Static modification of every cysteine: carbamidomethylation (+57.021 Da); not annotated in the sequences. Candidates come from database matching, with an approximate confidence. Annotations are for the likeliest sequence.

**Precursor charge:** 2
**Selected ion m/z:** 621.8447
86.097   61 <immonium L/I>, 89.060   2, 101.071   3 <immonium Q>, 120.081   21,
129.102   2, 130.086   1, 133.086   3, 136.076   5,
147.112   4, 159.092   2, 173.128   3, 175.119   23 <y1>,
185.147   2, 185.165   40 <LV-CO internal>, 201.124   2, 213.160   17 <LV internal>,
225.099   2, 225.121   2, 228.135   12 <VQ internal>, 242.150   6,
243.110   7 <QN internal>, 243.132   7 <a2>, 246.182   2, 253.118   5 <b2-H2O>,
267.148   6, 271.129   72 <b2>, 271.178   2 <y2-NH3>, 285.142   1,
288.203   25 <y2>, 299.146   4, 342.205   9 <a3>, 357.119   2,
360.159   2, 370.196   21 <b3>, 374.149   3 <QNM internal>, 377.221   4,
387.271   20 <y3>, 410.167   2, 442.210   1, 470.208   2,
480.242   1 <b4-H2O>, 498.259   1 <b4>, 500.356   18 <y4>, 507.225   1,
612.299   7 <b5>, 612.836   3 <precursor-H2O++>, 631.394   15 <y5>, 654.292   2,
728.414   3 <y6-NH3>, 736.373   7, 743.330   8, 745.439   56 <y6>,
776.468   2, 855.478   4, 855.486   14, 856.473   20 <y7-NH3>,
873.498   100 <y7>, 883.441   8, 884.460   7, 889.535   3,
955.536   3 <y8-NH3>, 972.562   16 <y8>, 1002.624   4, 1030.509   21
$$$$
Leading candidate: [Formyl]-ELVQNMLVLR, fairly high
Mods: formylation on the N-terminus
Precursor error: -4.3 ppm
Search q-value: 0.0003
Precursor neutral mass: 1241.675 Da
Order not shown by the fragments: E1-L2

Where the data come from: Material from Arabidopsis thaliana was analysed. Recorded for this sample: strain: Col-0; material: root; treatment: biotin 150 µM, 1 h; extract: streptavidin pull-down of biotinylated proteins. Digested with trypsin. The peptides were measured on Q Exactive HF. Peaks come from MaxQuant's processed lists, in which most multiply charged fragments are given as 1+.